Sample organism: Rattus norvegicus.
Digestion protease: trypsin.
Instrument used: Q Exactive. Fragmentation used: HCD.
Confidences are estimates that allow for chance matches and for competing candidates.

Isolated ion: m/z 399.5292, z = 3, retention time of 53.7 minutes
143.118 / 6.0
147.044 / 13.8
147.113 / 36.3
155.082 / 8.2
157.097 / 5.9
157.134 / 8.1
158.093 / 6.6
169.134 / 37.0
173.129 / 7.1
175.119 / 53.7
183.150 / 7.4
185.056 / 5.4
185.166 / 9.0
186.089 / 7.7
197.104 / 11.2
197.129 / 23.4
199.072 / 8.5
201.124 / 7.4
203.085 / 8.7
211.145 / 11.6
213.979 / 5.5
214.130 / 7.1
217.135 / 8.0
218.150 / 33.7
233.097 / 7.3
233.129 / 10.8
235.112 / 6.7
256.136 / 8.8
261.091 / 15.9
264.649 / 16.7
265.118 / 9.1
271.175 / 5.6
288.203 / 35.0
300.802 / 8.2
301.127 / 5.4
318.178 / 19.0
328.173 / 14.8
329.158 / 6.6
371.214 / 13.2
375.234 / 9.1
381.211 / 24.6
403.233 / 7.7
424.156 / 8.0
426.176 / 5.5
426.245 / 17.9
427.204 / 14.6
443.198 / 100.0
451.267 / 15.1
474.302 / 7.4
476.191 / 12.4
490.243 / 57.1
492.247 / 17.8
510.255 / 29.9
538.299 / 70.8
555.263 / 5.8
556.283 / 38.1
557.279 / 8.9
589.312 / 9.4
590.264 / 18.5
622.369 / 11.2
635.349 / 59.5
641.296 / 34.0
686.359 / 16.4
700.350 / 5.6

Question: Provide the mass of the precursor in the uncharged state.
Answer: The neutral mass is 1195.566 Da, from (m/z − 1.00728) × 3.

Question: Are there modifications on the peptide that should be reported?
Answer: Modifications to report: none.

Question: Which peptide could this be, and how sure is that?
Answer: GRNDLMEYAK 99%

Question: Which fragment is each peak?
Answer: 443.198 = b4, 556.283 = b5, 147.113 = y1, 641.296 = y5, 218.150 = y2, 510.255 = y4, 381.211 = y3, 492.247 = y4-H2O, 328.173 = b3, 197.104 = b2-NH3, 424.156 = internal MEY, 201.124 = y2-NH3, 214.130 = b2, 426.176 = b4-NH3

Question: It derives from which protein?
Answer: Argininosuccinate synthase (Ass1, P09034), residues 156 to 165.

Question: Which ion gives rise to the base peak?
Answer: The signal at m/z 443.198 corresponds to b4, namely the first 4 residues (GRND), charge 1+.

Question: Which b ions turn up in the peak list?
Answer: b2, b3, b4 and b5.

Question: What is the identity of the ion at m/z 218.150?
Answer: For m/z 218.150, the assignment is y2: the last 2 residues (AK), charge 1+.